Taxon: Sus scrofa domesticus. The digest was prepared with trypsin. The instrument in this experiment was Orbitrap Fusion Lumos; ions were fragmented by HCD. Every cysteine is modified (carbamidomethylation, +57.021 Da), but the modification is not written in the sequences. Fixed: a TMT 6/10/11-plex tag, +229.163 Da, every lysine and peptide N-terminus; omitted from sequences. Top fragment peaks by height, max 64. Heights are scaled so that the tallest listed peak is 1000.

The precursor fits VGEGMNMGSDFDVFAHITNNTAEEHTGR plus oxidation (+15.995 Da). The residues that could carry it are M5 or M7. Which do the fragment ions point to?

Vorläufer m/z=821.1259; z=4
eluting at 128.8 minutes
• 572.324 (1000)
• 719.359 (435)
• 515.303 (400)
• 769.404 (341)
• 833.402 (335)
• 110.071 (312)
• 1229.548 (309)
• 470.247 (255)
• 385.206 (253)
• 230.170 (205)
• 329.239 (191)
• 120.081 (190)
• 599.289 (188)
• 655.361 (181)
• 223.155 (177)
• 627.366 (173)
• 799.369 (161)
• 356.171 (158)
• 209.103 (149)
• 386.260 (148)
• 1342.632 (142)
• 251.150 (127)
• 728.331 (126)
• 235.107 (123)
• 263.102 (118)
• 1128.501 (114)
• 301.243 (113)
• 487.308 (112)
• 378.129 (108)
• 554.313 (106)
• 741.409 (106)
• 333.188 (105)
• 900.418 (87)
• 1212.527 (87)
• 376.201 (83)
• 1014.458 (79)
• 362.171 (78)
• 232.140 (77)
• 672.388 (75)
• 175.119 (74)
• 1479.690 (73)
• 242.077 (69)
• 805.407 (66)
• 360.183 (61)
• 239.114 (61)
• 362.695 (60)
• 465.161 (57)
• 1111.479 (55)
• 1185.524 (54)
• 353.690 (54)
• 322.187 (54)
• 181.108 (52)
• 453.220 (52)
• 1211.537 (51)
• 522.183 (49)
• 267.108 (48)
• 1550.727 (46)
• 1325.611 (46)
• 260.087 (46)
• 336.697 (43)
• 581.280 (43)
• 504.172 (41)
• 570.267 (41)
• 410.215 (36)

Site: M5. Peptide: VGEGM[+15.9949]NMGSDFDVFAHITNNTAEEHTGR. M5 fits b5+ at 719.359 and b6+ at 833.402; the alternative, M7, fails to.

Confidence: 99%
Fragment assignments: 175.119 is y1+ | 232.140 is y2+ | 333.188 is y3+ | 470.247 is y4+ | 599.289 is y5+ | 728.331 is y6+ | 799.369 is y7+ | 900.418 is y8+ | 1014.458 is y9+ | 1128.501 is y10+ | 1229.548 is y11+ | 1342.632 is y12+ | 1479.690 is y13+ | 1550.727 is y14+ | 329.239 is b1+ | 386.260 is b2+ | 515.303 is b3+ | 572.324 is b4+ | 719.359 is b5+ | 833.402 is b6+ | 453.220 is y4-NH3+ | 581.280 is y5-H2O+ | 1111.479 is y10-NH3+ | 1211.537 is y11-H2O+ | 1212.527 is y11-NH3+ | 1325.611 is y12-NH3+ | 554.313 is b4-H2O+ | 655.361 is b5-CH4SO+ | 769.404 is b6-CH4SO+ | 301.243 is a1+ | 487.308 is a3+ | 805.407 is a6+ | 181.108 is internal AH-CO | 209.103 is internal AH | 223.155 is internal HI-CO | 235.107 is internal DF-CO | 239.114 is internal HT | 242.077 is internal GSD-H2O | 251.150 is internal HI | 260.087 is internal GSD | 263.102 is internal DF | 267.108 is internal EH | 322.187 is internal AHI | 356.171 is internal FAH | 362.171 is internal FDV | 378.129 is internal DFD | 465.161 is internal SDFD | 110.071 is imm(H) | 120.081 is imm(F) | 230.170 is cleaved tag